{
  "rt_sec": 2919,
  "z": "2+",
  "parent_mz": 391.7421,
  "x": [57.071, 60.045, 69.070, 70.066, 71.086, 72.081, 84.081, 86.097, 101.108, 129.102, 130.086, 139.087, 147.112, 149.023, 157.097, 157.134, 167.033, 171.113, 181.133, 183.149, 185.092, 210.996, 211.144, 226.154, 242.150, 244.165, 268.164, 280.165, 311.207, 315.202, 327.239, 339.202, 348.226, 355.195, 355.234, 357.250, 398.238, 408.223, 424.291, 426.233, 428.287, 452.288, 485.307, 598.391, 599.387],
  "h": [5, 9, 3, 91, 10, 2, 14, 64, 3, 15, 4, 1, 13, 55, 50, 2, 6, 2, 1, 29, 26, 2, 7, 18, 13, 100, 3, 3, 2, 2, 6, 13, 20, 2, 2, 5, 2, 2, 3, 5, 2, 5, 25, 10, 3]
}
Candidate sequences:
1. SPIGAIPK 99%
Mods: none
Molecular formula: C36H63N9O10
Theoretical neutral mass: 781.4698 Da
Error: -0.2 ppm
Cleavages seen: 7 of 7
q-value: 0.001
Neutral mass: 781.470 Da
Residues whose order the peaks leave open: none
Fragment ions:
| m/z | ion |
|---|---|
| 147.112 | y1 |
| 244.165 | y2 |
| 357.250 | y3 |
| 428.287 | y4 |
| 485.307 | y5 |
| 598.391 | y6 |
| 348.226 | y7++ |
| 185.092 | b2 |
| 355.195 | b4 |
| 426.233 | b5 |
| 129.102 | y1-H2O |
| 130.086 | y1-NH3 |
| 226.154 | y2-H2O |
| 280.165 | b3-H2O |
| 408.223 | b5-H2O |
| 60.045 | a1 |
| 157.097 | a2 |
| 398.238 | a5 |
| 171.113 | int IG |
| 183.149 | int PI-CO |
| 211.144 | int PI |
| 242.150 | int IGA |
| 268.164 | int PIG |
| 339.202 | int PIGA |
| 355.234 | int IGAI |
| 452.288 | int PIGAI |
| 70.066 | immonium P |
| 84.081 | immonium K-NH3 |
| 86.097 | immonium L/I |
| 101.108 | immonium K |

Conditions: Multi-omics study (metagenomics, metatranscriptomics, metabolomics and metaproteomics) of fecal microbiomes from people with Parkinson's disease, people with idiopathic REM sleep behaviour disorder (a prodrome of Parkinson's disease) and healthy controls. These runs are label-free metaproteomics of stool samples, aimed at functional differences of the gut microbiome between the groups. The sample: organism: human gut metagenome; material: feces; clinical group: idiopathic REM sleep behaviour disorder. The digesting enzyme was trypsin. Mass spectrometer used: Q Exactive HF.